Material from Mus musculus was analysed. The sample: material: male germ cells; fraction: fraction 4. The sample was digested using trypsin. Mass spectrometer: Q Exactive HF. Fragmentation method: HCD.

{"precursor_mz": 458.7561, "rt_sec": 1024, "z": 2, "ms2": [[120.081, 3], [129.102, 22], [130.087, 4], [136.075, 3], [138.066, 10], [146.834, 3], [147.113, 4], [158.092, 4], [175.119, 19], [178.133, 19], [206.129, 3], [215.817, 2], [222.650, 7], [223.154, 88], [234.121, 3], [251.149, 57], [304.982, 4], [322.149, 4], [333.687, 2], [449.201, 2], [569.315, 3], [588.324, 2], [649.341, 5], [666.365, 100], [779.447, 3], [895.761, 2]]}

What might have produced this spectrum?
HLPSHIGR (confidence 0.99)

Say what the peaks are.
y1-NH3 = 158.092, y1 = 175.119, a2 = 223.154, b2 = 251.149, internal PSH = 322.149, y6(2+) = 333.687, y5 = 569.315, y6-NH3 = 649.341, y6 = 666.365, y7 = 779.447

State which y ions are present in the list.
y1, y5, y6 and y7.

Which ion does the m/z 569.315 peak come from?
The signal at m/z 569.315 is annotated y5: the last 5 residues (SHIGR), charge 1+.